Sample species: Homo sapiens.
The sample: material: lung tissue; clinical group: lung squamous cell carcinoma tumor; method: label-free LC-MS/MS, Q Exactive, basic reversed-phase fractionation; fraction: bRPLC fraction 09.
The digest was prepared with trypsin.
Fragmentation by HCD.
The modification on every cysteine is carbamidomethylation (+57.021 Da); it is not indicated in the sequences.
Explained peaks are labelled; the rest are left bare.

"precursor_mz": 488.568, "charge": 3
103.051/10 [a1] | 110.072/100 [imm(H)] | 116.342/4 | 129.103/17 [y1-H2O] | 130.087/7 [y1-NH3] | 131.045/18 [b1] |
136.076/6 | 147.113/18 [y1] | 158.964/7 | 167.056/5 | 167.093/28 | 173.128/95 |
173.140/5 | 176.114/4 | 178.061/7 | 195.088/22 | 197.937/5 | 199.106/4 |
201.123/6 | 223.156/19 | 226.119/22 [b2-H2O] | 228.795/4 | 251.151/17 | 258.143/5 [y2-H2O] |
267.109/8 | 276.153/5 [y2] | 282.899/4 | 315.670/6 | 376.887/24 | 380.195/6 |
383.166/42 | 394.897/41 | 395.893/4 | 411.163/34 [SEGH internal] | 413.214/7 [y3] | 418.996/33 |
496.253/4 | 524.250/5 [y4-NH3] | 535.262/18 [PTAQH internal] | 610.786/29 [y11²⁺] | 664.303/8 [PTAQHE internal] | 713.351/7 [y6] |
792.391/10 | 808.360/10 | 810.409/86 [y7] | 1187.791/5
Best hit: (+43.01)-SLSEGHPTAQHEK
Confidence in the match: 99%
Theoretical neutral mass: 1462.6801 Da; Cleavages seen: 7 of 12; Source protein: Very long-chain specific acyl-CoA dehydrogenase, mitochondrial (ACADVL, P49748); Protein's organism: Homo sapiens; Precursor neutral mass: 1462.682 Da